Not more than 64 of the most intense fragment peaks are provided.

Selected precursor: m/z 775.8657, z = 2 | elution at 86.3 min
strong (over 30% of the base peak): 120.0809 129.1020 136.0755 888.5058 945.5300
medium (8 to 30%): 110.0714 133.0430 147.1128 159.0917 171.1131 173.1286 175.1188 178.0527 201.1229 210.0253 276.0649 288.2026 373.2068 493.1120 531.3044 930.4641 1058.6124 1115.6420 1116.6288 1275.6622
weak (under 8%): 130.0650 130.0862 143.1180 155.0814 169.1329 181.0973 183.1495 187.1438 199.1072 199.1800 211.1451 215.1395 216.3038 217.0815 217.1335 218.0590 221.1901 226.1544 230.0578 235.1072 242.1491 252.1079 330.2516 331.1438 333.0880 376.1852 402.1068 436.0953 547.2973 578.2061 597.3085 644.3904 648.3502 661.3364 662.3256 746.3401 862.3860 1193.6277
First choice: C(cam)DC(cam)GLGPFLGWLR
Confidence: 99%
Modified residues: carbamidomethylation on C1 and carbamidomethylation on C3
Molecular formula: C69H103N19O18S2
Calculated mass: 1549.7170 Da
Error: -0.1 ppm
Bond coverage: 9 of 12
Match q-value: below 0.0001
Protein match: Platelet glycoprotein V (GP5, P40197)
Measured neutral mass: 1549.717 Da
Order not shown by the fragments: C1-D2, P7-F8, G10-W11
What each peak is: 175.1188: y1 | 288.2026: y2 | 531.3044: y4 | 644.3904: y5 | 888.5058: y7 | 945.5300: y8 | 1058.6124: y9 | 1115.6420: y10 | 1275.6622: y11 | 276.0649: b2 | 436.0953: b3 | 493.1120: b4 | 133.0430: a1 | 143.1180: internal-GL-CO | 155.0814: internal-GP | 171.1131: internal-GL | 218.0590: internal-C(cam)G | 331.1438: internal-C(cam)GL | 333.0880: internal-DC(cam)G | 120.0809: immonium F | 159.0917: immonium W

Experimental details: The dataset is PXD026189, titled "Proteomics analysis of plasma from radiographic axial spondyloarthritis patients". Sample: Homo sapiens. Sample details: material: depleted plasma; treatment: adalimumab; clinical group: axial spondyloarthritis, non-responder. The digest was prepared with trypsin. Spectra from Q Exactive HF.